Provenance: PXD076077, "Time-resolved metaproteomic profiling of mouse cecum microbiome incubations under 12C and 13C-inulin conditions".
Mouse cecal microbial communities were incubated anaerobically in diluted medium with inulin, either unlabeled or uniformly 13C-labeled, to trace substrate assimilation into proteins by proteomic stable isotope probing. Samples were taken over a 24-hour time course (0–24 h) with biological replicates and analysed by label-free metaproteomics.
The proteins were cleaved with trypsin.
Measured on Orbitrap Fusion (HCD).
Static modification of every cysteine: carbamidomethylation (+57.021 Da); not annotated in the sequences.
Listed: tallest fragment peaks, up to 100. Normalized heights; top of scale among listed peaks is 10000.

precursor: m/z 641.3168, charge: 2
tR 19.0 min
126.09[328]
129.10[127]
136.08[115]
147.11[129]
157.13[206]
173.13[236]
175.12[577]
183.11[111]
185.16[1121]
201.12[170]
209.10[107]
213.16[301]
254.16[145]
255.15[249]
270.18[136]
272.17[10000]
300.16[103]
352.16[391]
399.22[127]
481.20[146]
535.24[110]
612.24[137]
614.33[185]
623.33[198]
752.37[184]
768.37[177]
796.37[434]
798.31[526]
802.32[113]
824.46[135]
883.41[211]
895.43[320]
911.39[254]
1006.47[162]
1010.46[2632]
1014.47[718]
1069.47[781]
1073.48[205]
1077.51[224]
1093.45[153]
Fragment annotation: 175.12 y1 | 185.16 a2 | 213.16 b2 | 254.16 y2-H2O | 255.15 y2-NH3 | 270.18 b3 | 272.17 y2 | 300.16 IGE internal | 352.16 HVD internal | 399.22 b4 | 481.20 EHVD internal | 535.24 y9 2+ | 623.33 y5 | 752.37 y6 | 768.37 a7 | 796.37 b7 | 883.41 y7 | 895.43 b8 | 1010.46 b9 | 1069.47 y9
Peptide: VIGEMEHVDPR
P(correct): 0.99
Molecular formula: C54H88N16O18S
Precursor error: +0.6 ppm
Explained intensity: 81%
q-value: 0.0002
Precursor neutral mass: 1280.619 Da